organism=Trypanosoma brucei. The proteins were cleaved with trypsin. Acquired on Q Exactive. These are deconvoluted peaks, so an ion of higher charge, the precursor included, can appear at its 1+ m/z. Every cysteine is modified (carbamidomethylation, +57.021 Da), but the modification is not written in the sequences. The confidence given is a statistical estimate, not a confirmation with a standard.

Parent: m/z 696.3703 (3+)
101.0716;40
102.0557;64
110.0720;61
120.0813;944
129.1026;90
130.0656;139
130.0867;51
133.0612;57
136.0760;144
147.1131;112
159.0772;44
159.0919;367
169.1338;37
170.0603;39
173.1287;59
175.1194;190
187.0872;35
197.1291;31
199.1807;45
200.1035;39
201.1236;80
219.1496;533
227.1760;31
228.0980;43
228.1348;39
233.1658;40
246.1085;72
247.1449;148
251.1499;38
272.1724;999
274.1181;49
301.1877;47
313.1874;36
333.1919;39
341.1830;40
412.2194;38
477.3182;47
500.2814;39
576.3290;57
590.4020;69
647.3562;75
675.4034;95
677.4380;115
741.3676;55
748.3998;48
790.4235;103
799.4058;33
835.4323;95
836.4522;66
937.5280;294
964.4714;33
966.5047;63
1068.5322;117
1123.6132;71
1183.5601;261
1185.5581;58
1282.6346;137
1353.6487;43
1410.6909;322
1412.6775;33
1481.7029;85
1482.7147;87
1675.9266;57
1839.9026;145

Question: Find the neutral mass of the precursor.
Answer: Mass (neutral) 2086.089 Da, computed as (m/z − 1.00728) × 3.

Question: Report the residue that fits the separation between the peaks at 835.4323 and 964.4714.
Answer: The residue mass of glutamate (E) is 129.0426, which matches the gap of 129.0391.

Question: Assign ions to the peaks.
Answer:
272.1724 → y2
120.0813 → immonium F
159.0919 → immonium W
1410.6909 → y11
175.1194 → y1
136.0760 → immonium Y
677.4380 → b6
835.4323 → y7
201.1236 → internal LS
647.3562 → y5
590.4020 → b5
102.0557 → immonium E
110.0720 → immonium H
173.1287 → internal LS-CO
748.3998 → y6
477.3182 → b4
199.1807 → a2
500.2814 → y4
251.1499 → internal LH
964.4714 → y8
227.1760 → b2

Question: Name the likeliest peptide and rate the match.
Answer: IILHLSPYWESTFIDPR
Confidence: 0.99

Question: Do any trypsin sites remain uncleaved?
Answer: Missed cleavages: none.

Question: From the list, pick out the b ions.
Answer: b2, b4, b5 and b6.

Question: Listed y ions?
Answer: y1, y2, y4, y5, y6, y7, y8 and y11.